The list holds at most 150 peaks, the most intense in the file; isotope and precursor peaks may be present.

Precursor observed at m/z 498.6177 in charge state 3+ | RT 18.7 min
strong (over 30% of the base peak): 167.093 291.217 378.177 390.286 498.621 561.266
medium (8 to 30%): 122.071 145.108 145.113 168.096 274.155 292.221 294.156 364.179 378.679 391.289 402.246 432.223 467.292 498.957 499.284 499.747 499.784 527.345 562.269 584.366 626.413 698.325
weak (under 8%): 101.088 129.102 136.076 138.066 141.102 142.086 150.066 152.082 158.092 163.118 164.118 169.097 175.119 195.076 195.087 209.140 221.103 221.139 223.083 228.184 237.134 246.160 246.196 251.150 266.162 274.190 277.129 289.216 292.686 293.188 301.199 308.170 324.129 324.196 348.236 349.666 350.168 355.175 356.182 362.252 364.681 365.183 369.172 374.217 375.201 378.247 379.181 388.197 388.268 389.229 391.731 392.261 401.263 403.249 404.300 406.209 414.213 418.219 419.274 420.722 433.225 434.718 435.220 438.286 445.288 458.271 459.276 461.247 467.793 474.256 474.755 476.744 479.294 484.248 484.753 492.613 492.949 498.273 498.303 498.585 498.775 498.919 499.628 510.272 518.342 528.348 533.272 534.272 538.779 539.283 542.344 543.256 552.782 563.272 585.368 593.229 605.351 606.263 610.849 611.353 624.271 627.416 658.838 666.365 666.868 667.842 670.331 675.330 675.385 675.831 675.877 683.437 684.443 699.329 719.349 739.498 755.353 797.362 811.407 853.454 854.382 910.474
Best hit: [iTRAQ4plex]-ETGEHLVH[Carbamidomethyl]VK[iTRAQ4plex], 90%
Cleavages seen: 9 of 9
Species: Homo sapiens
Neutral mass: 1492.831 Da
Residues the ladder does not order: none
Matched peaks: {"246.160": "a1", "251.150": "internal HL", "266.162": "internal VH[Carbamidomethyl]-CO", "274.155": "b1", "274.190": "y1-NH3", "291.217": "y1", "292.221": "y1 isotope", "292.686": "y3++", "293.188": "y3++ isotope", "294.156": "internal VH[Carbamidomethyl]", "324.129": "internal GEH", "349.666": "b5++", "350.168": "b5++ isotope", "375.201": "b2", "390.286": "y2", "391.289": "y2 isotope", "406.209": "b6++", "414.213": "b3-H2O", "432.223": "b3", "433.225": "b3 isotope", "467.292": "y6++", "467.793": "y6++ isotope", "492.613": "prec-H2O+++", "492.949": "prec-H2O+++ isotope", "498.621": "prec+++", "498.957": "prec+++ isotope", "533.272": "a4", "534.272": "a4 isotope", "543.256": "b4-H2O", "552.782": "b8++", "561.266": "b4", "562.269": "b4 isotope", "563.272": "b4 2nd isotope", "584.366": "y3", "585.368": "y3 isotope", "610.849": "y9++", "611.353": "y9++ isotope", "670.331": "a5", "683.437": "y4", "684.443": "y4 isotope", "698.325": "b5", "699.329": "b5 isotope", "811.407": "b6", "910.474": "b7"}

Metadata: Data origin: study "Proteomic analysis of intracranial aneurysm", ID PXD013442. organism=Homo sapiens. Sample conditions: material: brain vessel tissue; groups in itraq mix: control and three intracranial aneurysm subgroups (pooled). The digesting enzyme was trypsin. Tandem mass spectra were obtained on LTQ Orbitrap by means of HCD fragmentation.